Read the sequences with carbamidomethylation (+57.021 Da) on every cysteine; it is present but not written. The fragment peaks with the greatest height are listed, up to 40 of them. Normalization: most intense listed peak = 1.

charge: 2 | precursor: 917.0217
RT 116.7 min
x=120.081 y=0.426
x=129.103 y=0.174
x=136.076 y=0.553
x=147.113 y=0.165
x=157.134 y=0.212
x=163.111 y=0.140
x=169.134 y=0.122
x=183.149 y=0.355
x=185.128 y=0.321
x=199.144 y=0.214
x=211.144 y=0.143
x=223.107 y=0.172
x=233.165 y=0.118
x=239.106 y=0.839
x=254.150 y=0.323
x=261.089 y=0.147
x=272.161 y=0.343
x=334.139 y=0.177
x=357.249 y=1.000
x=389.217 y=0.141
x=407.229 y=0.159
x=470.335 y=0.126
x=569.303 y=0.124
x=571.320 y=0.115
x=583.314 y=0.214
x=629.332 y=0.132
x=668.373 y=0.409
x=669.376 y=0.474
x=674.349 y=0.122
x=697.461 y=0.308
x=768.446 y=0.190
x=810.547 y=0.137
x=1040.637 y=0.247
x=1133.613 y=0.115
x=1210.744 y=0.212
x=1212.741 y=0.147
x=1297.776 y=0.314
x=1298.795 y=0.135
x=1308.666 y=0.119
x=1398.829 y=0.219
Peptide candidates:
1. LASYTSGLETLLNIPIK (high, 99%)
Modifications: none; Elemental formula: C84H141N19O26; Calculated mass: 1832.0295 Da; Precursor mass error: -0.4 ppm; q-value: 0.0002; Termini: one end was not made by the enzyme; Order taken from the database: L1-A2, G7-L8, E9-T10, L12-N13, P15-I16
Ions assigned: y1-H2O at 129.103 | Imm-Y at 136.076 | y1 at 147.113 | a2 at 157.134 | int IP-CO at 183.149 | b2 at 185.128 | int IP at 211.144 | b3-H2O at 254.150 | b3 at 272.161 | y3 at 357.249 | y4 at 470.335 | y6 at 697.461 | y7 at 810.547 | y9 at 1040.637 | y11 at 1210.744 | y12 at 1297.776 | y13 at 1398.829

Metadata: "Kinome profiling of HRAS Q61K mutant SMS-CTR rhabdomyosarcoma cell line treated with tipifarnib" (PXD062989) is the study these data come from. Sample organism: Homo sapiens. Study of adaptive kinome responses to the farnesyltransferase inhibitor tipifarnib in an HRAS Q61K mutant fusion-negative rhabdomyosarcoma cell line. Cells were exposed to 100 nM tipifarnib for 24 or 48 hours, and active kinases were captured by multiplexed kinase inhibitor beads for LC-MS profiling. Experimental condition: strain: SMS-CTR; material: rhabdomyosarcoma cell line; genotype: HRAS Q61K mutant; extract: multiplexed kinase inhibitor bead enrichment. Proteins were proteolysed with trypsin. For these measurements the instrument was Q Exactive HF and fragmentation was done by HCD.